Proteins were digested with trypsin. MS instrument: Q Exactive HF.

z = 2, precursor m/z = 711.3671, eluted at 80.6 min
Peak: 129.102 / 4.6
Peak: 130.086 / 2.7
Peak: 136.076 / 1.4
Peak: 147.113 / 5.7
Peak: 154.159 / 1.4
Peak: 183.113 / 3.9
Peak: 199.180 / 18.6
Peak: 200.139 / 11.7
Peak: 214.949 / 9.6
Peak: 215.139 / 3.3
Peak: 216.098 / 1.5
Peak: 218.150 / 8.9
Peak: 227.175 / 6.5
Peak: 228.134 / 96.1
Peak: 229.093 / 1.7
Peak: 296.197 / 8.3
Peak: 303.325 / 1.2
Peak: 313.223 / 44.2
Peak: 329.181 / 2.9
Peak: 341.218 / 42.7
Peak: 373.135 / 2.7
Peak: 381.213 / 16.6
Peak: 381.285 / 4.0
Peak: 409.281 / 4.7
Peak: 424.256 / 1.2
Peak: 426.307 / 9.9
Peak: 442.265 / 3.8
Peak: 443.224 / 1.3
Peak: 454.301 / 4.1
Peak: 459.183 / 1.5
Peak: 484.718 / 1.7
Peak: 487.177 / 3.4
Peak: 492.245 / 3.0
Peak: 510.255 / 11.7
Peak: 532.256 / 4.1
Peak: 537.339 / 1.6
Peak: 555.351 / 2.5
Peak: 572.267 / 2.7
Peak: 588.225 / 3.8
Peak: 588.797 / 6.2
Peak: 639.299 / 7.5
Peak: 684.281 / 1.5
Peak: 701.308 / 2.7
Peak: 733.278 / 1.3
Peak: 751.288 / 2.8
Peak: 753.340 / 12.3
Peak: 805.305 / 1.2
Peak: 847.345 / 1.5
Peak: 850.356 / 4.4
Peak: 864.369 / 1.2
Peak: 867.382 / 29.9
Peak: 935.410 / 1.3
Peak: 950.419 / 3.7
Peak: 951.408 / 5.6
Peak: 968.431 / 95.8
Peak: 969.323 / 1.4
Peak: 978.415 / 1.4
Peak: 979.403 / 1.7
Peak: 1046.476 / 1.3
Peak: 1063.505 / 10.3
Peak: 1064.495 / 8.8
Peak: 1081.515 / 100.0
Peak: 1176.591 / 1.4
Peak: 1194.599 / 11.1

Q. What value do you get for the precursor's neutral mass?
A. 1420.720 Da, i.e. (m/z − 1.00728) × 2.

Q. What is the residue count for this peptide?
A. 13 residues.

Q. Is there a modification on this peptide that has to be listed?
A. Modifications to report: none.

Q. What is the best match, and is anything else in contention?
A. GGLILTNNEEYAK
How sure: 0.99
Other candidates: nothing close

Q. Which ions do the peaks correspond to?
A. {"129.10": "y1-H2O", "130.09": "y1-NH3", "136.08": "Y immonium", "147.11": "y1", "199.18": "LI-CO internal", "200.14": "a3", "215.14": "LT internal", "216.10": "TN internal", "218.15": "y2", "227.18": "LI internal", "228.13": "b3", "229.09": "NN internal", "313.22": "a4", "329.18": "LTN internal", "341.22": "b4", "373.14": "NEE internal", "381.21": "y3", "426.31": "a5", "442.27": "ILTN internal", "443.22": "LTNN internal", "454.30": "b5", "459.18": "TNNE internal", "484.72": "y8++", "487.18": "NNEE internal", "492.25": "y4-H2O", "510.26": "y4", "532.26": "y9-H2O++", "537.34": "b6-H2O", "555.35": "b6", "588.80": "y10-H2O++", "639.30": "y5", "753.34": "y6", "850.36": "y7-NH3", "867.38": "y7", "950.42": "y8-H2O", "951.41": "y8-NH3", "968.43": "y8", "1063.51": "y9-H2O", "1064.50": "y9-NH3", "1081.52": "y9", "1176.59": "y10-H2O", "1194.60": "y10"}

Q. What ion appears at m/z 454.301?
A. m/z 454.301: b5, the first 5 residues (GGLIL), charge 1+.